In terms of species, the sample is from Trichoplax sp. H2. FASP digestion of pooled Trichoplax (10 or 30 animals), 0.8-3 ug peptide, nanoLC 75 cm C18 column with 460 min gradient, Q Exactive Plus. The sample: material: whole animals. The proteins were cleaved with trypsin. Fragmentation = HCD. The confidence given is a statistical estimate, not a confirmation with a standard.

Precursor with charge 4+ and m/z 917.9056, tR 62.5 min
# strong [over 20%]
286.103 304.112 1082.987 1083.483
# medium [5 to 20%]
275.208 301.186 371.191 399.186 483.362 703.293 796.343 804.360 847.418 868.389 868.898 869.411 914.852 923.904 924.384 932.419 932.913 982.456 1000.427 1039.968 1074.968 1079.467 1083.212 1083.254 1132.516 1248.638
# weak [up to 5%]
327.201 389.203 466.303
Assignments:
y2 +KK	275.208
y8	847.418
y12	1248.638
y16^2	868.389
y17^2 +Q	932.419
y20^2 +SDV	1082.987
y21^2 +V	1132.516
b3 +SES	304.112
y17-NH3^2	923.904
b3-H2O	286.103
b4-H2O	399.186
y16^2 iso1	868.898
y17^2 iso1	932.913
y20^2 iso1	1083.483
Putative peptide: SESLSNQQDSSNQVSDVQEQDDSKADGNNESAKK
Match confidence: 0.60
Not ruled out: -
Neutral mass: 3667.593 Da